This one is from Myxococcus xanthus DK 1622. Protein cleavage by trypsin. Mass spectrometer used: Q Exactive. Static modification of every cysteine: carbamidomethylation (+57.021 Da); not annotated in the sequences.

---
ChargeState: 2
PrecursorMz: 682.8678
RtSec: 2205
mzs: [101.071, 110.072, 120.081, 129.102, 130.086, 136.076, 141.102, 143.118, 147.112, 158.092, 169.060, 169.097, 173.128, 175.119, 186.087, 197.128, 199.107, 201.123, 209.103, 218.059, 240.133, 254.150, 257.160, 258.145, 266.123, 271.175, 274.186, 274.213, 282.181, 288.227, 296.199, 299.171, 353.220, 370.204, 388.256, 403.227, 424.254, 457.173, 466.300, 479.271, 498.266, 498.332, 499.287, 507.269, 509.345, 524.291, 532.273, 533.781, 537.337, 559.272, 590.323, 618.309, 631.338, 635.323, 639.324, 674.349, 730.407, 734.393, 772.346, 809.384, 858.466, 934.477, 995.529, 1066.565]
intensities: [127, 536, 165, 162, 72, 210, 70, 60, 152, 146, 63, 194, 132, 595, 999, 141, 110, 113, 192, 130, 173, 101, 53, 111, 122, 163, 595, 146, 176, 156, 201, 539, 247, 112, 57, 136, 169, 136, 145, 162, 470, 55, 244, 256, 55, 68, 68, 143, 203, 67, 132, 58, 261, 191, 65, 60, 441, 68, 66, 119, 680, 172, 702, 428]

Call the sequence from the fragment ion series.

The precursor has m/z 682.8678 and charge 2+, which gives a neutral mass of 1363.721 Da.

Here is the y series, read from the C-terminus and starting from water plus a proton (19.018):
y1 175.119: +156.101 = R
y2 274.186: +99.067 = V
y3 403.227: +129.041 = E
y4 532.273: +129.046 = E
y5 631.338: +99.065 = V
y6 730.407: +99.069 = V
y7 858.466: +128.059 = Q
y8 995.529: +137.063 = H
y9 1066.565: +71.036 = A
Subtract the last y ion from the whole peptide (MH+): 298.16 = a gap of unknown composition

The b series is read from the N-terminus and starts from a proton (1.007):
b2 186.087: +185.080 = a gap that fits A + N, or G + Q (order open)
b3 299.171: +113.084 = L/I
b4 370.204: +71.033 = A
b5 507.269: +137.065 = H
b6 635.323: +128.054 = Q
b7 734.393: +99.070 = V

These steps get as far as (185.080 Da)LAHQVVEEVR, leaving the gaps open. Mass does not tell L from I, so L stands for either.

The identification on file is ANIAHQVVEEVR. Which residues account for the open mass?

The gap of 185.080 is AN, calculated 185.080.
Whole peptide: calculated 1363.721 Da, measured 1363.721.

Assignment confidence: secure
Assigned peaks: 101.071 = imm(Q) | 110.072 = imm(H) | 158.092 = a2 | 169.060 = b2-NH3 | 175.119 = y1 | 186.087 = b2 | 209.103 = int. AH | 257.160 = y2-NH3 | 266.123 = int. HQ | 271.175 = a3 | 274.186 = y2 | 299.171 = b3 | 370.204 = b4 | 403.227 = y3 | 479.271 = a5 | 498.266 = y8^2+ | 507.269 = b5 | 532.273 = y4 | 533.781 = y9^2+ | 590.323 = y10^2+ | 631.338 = y5 | 635.323 = b6 | 674.349 = precursor-NH3^2+ | 730.407 = y6 | 734.393 = b7 | 858.466 = y7 | 995.529 = y8 | 1066.565 = y9